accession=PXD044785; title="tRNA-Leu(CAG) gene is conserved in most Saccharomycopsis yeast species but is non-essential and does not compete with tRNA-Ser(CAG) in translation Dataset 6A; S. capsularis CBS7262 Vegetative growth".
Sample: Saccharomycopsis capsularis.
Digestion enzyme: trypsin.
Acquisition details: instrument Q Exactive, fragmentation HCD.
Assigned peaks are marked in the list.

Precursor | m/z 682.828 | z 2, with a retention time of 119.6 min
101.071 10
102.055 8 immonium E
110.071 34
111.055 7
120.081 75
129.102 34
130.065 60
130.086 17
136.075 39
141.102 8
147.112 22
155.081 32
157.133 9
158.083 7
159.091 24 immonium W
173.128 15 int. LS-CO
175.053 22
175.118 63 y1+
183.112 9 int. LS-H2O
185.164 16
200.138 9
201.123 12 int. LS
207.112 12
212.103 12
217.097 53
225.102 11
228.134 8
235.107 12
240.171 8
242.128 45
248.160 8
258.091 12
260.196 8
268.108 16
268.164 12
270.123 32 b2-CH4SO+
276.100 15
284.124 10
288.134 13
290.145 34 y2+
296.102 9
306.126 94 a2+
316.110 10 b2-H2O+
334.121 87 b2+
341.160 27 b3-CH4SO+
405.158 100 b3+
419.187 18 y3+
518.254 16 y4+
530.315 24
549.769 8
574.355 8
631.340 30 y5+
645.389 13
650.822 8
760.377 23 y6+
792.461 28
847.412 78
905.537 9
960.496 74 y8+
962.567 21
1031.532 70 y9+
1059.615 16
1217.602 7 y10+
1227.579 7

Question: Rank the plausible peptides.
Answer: M(+15.99)WALSELVEDR, 99%

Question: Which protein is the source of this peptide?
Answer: COPII subunit (DASC09_005790, A0AAV5QFY2, Saccharomycopsis crataegensis), residues 934 to 944.

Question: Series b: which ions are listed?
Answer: b2 and b3.

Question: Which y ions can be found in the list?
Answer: y1, y2, y3, y4, y5, y6, y8, y9 and y10.